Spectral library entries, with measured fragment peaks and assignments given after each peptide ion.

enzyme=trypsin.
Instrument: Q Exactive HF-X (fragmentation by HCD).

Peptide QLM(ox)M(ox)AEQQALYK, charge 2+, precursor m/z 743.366
101.072 -- 6 <a1>
129.104 -- 23 <y1-H2O>
130.088 -- 15 <y1-NH3>
136.078 -- 20 <immonium Y>
147.115 -- 42 <y1>
169.062 -- 5
175.121 -- 5
185.130 -- 7
186.090 -- 24
196.145 -- 7
197.131 -- 13
205.066 -- 6
210.028 -- 15
212.106 -- 13
214.158 -- 29 <a2>
216.948 -- 7
223.988 -- 5
224.140 -- 9 <b2-H2O>
242.000 -- 18
242.153 -- 14 <b2>
244.169 -- 42
285.160 -- 14
292.166 -- 6
295.079 -- 8
300.936 -- 14
301.190 -- 12
308.163 -- 5
310.180 -- 69 <y2>
323.136 -- 8
325.188 -- 8
357.253 -- 5
359.140 -- 5
372.163 -- 65 <b3-NH3>
373.161 -- 9
385.094 -- 38
387.087 -- 41
387.136 -- 36
389.184 -- 7
417.536 -- 7
423.267 -- 23 <y3>
453.034 -- 5
455.196 -- 7
494.303 -- 20 <y4>
500.223 -- 30
501.309 -- 15
502.306 -- 7
506.276 -- 5
519.201 -- 29 <b4-NH3>
523.233 -- 11
532.230 -- 6
541.308 -- 17
541.798 -- 9
568.346 -- 6
590.239 -- 13 <b5-NH3>
590.791 -- 12 <y10-CH4SO(2+)>
597.344 -- 5
622.366 -- 16 <y5>
622.799 -- 19 <y10(2+)>
623.286 -- 10
641.330 -- 5
655.276 -- 7
658.312 -- 6
670.351 -- 9
670.856 -- 25
679.387 -- 100
680.379 -- 9
693.838 -- 8
700.408 -- 11
701.401 -- 5
702.362 -- 70
702.860 -- 79
711.358 -- 7
719.276 -- 5 <b6-NH3>
726.341 -- 7
733.377 -- 7
734.363 -- 76 <parent-H2O(2+)>
735.352 -- 9
750.429 -- 22 <y6>
751.419 -- 6
813.500 -- 12
814.488 -- 5
858.431 -- 6
879.472 -- 34 <y7>
912.545 -- 9
950.506 -- 38 <y8>
972.499 -- 6
1032.610 -- 17
1033.558 -- 17
1034.526 -- 10
1045.438 -- 6
1046.442 -- 13 <b9-NH3>
1063.495 -- 5
1094.531 -- 5
1097.540 -- 21 <y9>
1098.605 -- 22
1099.653 -- 23
1158.513 -- 6
1180.592 -- 12
1181.554 -- 7
1244.580 -- 11 <y10>
Assignment confidence: 0.99

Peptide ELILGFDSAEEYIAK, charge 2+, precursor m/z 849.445
102.056 -- 3 <a1>
120.082 -- 15 <immonium F>
129.104 -- 5 <y1-H2O>
130.088 -- 4 <y1-NH3>
136.077 -- 5 <immonium Y>
136.615 -- 2
147.115 -- 7 <y1>
169.099 -- 3
171.115 -- 4 <internal LG>
175.121 -- 3
177.104 -- 2
185.131 -- 4 <internal IA>
186.126 -- 2
197.095 -- 3
197.131 -- 6
199.183 -- 18 <internal LI-CO>
201.125 -- 2 <y2-NH3>
210.027 -- 2
214.121 -- 15
215.142 -- 38 <a2>
218.153 -- 11 <y2>
225.126 -- 11 <b2-H2O>
227.178 -- 11 <internal LI>
228.137 -- 5
230.117 -- 2
234.127 -- 3
243.137 -- 100 <b2>
244.095 -- 3
253.132 -- 2
262.122 -- 4
278.157 -- 4
284.200 -- 3 <internal ILG>
300.159 -- 6
300.942 -- 6
310.216 -- 9
314.173 -- 4
331.237 -- 6 <y3>
338.212 -- 16 <b3-H2O>
341.224 -- 2
356.222 -- 45 <b3>
361.193 -- 2
377.150 -- 2
389.193 -- 2
403.275 -- 2
407.204 -- 2
413.246 -- 6
423.304 -- 2
433.215 -- 5 <internal LGFD>
441.315 -- 2 <a4>
447.233 -- 2
451.299 -- 3 <b4-H2O>
469.310 -- 3 <b4>
494.302 -- 11 <y4>
498.334 -- 2 <a5>
508.320 -- 5 <b5-H2O>
522.230 -- 7
526.332 -- 2 <b5>
532.200 -- 2
560.317 -- 3
580.236 -- 2
603.341 -- 2
623.349 -- 6 <y5>
634.043 -- 2
635.318 -- 5
645.383 -- 5
671.838 -- 3 <y12(2+)>
693.323 -- 2
695.255 -- 3
734.393 -- 4
736.294 -- 2
752.394 -- 6 <y6>
758.463 -- 5
792.373 -- 3
823.431 -- 6 <y7>
863.432 -- 3
899.348 -- 6
905.473 -- 2
910.463 -- 16 <y8>
914.556 -- 4
925.461 -- 3
926.480 -- 2
959.543 -- 2
977.472 -- 6
978.488 -- 2
985.600 -- 2
1012.438 -- 6
1013.455 -- 2
1025.491 -- 23 <y9>
1108.514 -- 4
1125.548 -- 2
1172.560 -- 15 <y10>
1223.535 -- 4
1224.564 -- 2
1229.583 -- 64 <y11>
1271.690 -- 4
1337.587 -- 5
1342.671 -- 33 <y12>
1344.696 -- 2
1455.753 -- 4 <y13>
1484.662 -- 3
Assignment confidence: 0.99